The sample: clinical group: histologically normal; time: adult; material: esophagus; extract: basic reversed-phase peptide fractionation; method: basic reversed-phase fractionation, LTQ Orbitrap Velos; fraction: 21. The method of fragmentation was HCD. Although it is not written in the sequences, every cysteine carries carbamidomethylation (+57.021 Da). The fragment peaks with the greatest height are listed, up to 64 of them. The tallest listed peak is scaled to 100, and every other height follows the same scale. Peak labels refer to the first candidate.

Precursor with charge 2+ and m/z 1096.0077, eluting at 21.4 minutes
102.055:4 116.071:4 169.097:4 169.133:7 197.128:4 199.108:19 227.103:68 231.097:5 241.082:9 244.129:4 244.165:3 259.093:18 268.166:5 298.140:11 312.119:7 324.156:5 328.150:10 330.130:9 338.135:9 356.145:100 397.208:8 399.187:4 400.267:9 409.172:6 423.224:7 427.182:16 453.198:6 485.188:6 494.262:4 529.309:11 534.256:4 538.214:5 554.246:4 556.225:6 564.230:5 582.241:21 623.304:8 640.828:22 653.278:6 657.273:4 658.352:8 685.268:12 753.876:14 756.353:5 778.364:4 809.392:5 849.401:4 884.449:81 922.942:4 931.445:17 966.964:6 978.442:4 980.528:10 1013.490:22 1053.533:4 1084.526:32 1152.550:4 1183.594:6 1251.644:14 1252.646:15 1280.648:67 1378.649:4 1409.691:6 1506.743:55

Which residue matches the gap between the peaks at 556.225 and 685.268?
It works out to 129.043, which fits glutamate (E) (residue mass 129.043).

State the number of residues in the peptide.
Its length is 19 residues.

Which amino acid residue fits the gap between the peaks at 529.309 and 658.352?
A gap of 129.043 fits glutamate (E), residue mass 129.043.

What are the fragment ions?
| m/z | ion |
|---|---|
| 244.165 | y2 +PK |
| 400.267 | y3 +R |
| 529.309 | y4 +E |
| 658.352 | y5 +E |
| 884.449 | y7 +PE |
| 1013.490 | y8 +E |
| 1084.526 | y9 +A |
| 1183.594 | y10 +V |
| 1280.648 | y11 +P |
| 640.828 | y11^2 |
| 1409.691 | y12 +E |
| 1506.743 | y13 +P |
| 753.876 | y13^2 |
| 931.445 | y16^2 +PEE |
| 966.964 | y17^2 +A |
| 259.093 | b2 +EE |
| 330.130 | b3 +A |
| 427.182 | b4 +P |
| 556.225 | b5 +E |
| 685.268 | b6 +E |
| 534.256 | y9-NH3^2 |
| 809.392 | y14-H2O^2 |
| 241.082 | b2-H2O |
| 312.119 | b3-H2O |
| 409.172 | b4-H2O |
| 538.214 | b5-H2O |
| 102.055 | a1 |
| 231.097 | a2 |
| 399.187 | a4 |
| 657.273 | a6 |
| 169.097 | int(AP) |
| 169.133 | int(PV-CO) |
| 197.128 | int(PV) |
| 199.108 | int(PE-CO) |
| 227.103 | int(PE) |
| 268.166 | int(PVA) |
| 298.140 | int(EAP) |
| 324.156 | int(PEP) |
| 338.135 | int(PEE-H2O) |
| 356.145 | int(PEE) |
| 397.208 | int(EPVA) |
| 423.224 | int(PEPV) |
| 453.198 | int(PEEP) |
| 485.188 | int(EEPE) |
| 494.262 | int(PEPVA) |
| 582.241 | int(PEEPE) |
| 623.304 | int(PEPVAE) |

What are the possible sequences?
1. EEAPEEPEPVAEPEEERPK	secure

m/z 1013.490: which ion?
m/z 1013.490 is due to y8, that is, the last 8 residues (EPEEERPK), charge 1+.

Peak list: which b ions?
b2, b3, b4, b5 and b6.